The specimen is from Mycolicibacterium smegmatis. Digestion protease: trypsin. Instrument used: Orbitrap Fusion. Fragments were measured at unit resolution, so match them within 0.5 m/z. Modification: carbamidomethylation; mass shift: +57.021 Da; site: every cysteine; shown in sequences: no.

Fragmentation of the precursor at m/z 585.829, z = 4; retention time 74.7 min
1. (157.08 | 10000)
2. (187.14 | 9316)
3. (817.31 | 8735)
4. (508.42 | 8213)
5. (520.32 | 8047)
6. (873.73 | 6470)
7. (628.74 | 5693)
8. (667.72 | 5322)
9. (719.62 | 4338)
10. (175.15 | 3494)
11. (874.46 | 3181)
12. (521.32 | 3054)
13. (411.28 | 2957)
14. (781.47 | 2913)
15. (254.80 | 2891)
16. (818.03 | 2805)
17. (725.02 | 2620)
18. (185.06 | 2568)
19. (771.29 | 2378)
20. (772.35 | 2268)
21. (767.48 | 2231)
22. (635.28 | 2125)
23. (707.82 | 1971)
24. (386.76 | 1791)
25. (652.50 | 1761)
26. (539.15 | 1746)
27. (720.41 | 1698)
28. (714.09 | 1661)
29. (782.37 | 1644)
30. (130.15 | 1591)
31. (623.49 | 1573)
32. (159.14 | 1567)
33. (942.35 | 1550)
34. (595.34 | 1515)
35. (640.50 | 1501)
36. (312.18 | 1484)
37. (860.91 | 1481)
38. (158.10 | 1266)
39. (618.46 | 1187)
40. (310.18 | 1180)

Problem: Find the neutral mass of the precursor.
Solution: 2339.287 Da, which is the difference m/z − 1.00728 multiplied by 4.

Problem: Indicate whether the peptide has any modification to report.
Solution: No modification to report.

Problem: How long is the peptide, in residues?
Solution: Length: 21 residues.

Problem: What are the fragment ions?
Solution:
m/z 175.15: y1+
m/z 312.18: y2+
m/z 411.28: y3+
m/z 508.42: y4+
m/z 254.80: y4++
m/z 667.72: y11++
m/z 725.02: y12++
m/z 781.47: y13++
m/z 817.31: y14++
m/z 873.73: y15++
m/z 942.35: y16++
m/z 628.74: y16+++
m/z 719.62: y19+++
m/z 185.06: b2+
m/z 595.34: b6+
m/z 767.48: b15++
m/z 860.91: b16++
m/z 874.46: b9-H2O+
m/z 157.08: a2+ or y1-H2O+
m/z 539.15: y8++ or y14-H2O+++
m/z 159.14: Imm-W

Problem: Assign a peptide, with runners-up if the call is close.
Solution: AITTAHLALDAADRLWIPVHR, probability 99%

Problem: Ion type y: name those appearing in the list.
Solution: y1, y2, y3, y4, y11, y12, y13, y14, y15, y16 and y19.

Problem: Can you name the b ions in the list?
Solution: b2, b6, b15 and b16.

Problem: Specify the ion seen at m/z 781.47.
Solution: Ion y13++ is the peak at m/z 781.47: the last 13 residues (LDAADRLWIPVHR), charge 2+.